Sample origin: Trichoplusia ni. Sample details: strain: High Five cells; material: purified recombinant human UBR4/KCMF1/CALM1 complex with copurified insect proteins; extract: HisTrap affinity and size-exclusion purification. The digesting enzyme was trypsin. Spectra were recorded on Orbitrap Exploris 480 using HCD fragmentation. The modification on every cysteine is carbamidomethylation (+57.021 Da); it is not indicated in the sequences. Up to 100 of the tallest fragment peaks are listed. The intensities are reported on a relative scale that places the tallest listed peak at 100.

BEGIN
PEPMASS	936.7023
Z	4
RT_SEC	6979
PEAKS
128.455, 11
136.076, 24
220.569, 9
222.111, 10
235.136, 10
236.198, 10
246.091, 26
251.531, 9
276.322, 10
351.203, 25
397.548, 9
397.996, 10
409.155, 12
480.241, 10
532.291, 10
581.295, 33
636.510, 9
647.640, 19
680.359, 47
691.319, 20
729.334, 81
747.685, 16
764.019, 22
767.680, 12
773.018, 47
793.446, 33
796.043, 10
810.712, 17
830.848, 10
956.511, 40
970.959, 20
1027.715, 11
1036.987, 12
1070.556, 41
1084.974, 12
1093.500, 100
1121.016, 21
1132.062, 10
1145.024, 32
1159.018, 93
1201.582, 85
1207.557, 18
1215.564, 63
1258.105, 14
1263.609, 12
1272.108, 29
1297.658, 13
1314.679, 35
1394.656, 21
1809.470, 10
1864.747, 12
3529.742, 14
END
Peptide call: YYDRNKGDDLQISRTDMNMLIMNYLVTEGFK
Estimated probability: 0.90
Runners-up: -
PTMs: none
Molecular formula: C163H255N43O52S3
Explained intensity: 73%
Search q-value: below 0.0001
From protein: Glucose-induced degradation protein 8 homolog isoform X1 (LOC113502272, A0A7E5WFU8)
Location: 17-47
Taxon: Trichoplusia ni
Fragment matches: 1093.50 = b18^2, 1159.02 = b19^2, 1201.58 = y10, 729.33 = b18^3, 1215.56 = b20^2, 680.36 = y6, 773.02 = b19^3, 1070.56 = y9, 956.51 = y8, 1314.68 = y11, 581.30 = y5, 793.45 = y7, 1272.11 = b21^2, 246.09 = internal MN, 351.20 = y3, 136.08 = immonium Y, 1394.66 = b23^2, 691.32 = b17^3, 970.96 = b16^2, 647.64 = b16^3, 810.71 = b20^3, 1297.66 = y11-17, 409.16 = internal MNY, 1132.06 = y19^2, 480.24 = y4